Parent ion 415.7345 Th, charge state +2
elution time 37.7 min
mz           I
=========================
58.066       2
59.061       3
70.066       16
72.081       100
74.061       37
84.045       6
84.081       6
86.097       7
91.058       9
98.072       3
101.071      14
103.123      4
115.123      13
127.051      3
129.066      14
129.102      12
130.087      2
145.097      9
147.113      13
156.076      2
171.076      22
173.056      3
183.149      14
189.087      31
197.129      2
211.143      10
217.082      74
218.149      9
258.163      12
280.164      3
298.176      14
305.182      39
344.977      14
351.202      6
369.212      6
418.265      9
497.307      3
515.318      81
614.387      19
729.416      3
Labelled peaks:
72.081	immonium V
515.318	y5
217.082	b2
305.182	y3
74.061	a1
189.087	a2
614.387	y6
70.066	immonium P
298.176	internal-PIS
183.149	internal-PI-CO
147.113	y1
129.102	y1-H2O
258.163	y5 2+
211.143	internal-PI
218.149	y2
418.265	y4
86.097	immonium L/I
369.212	internal-PISA
84.081	immonium K-NH3
497.307	y5-H2O
729.416	y7
280.164	internal-PIS-H2O
130.087	y1-NH3
197.129	internal-VP
Match: TDVPISAK
Match probability: 99%
PTMs: none; Elemental formula: C36H63N9O13; Theoretical neutral mass: 829.4545 Da; Precursor mass error: -0.1 ppm; Intensity explained: 81%; Backbone bonds with an ion: 7 of 7; Source protein: C-type lectin domain-containing protein (CHLRE_16g658800v5, A0A2K3CTD2); Location: 47-54

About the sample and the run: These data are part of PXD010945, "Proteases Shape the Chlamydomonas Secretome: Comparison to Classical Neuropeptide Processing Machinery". The specimen is from Chlamydomonas reinhardtii. The sample: material: soluble secretome of mating gametes; extract: SDS-PAGE gel slice, tryptic digest. Cleavage enzyme: trypsin. Acquired on Orbitrap Fusion.